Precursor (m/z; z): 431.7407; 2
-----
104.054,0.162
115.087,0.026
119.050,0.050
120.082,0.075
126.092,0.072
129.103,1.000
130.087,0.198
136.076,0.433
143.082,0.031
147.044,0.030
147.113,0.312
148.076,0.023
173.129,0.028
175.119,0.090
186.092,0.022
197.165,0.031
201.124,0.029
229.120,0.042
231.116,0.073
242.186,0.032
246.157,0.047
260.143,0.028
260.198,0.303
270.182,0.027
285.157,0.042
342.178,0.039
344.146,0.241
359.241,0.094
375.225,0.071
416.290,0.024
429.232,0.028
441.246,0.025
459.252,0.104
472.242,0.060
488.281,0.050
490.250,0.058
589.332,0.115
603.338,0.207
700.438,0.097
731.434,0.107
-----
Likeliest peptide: MKLDDLK
Confidence: 99%
Modifications: none
Formula: C37H67N9O12S
Calculated monoisotopic mass: 861.4630 Da
Precursor error: +4.5 ppm
Bonds covered: 6 of 6
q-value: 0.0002
Observed mass: 861.467 Da
Marked peaks: imm M 104.054, y1-H2O 129.103, y1-NH3 130.087, y1 147.113, y2-H2O 242.186, b2 260.143, y2 260.198, int LDD 344.146, y3 375.225, y4-H2O 472.242, y4 490.250, y5 603.338, y6 731.434

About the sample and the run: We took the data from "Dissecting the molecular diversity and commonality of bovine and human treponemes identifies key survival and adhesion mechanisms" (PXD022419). Conditions of this sample: material: cell pellet. Digestion was done with trypsin. The data come from Q Exactive.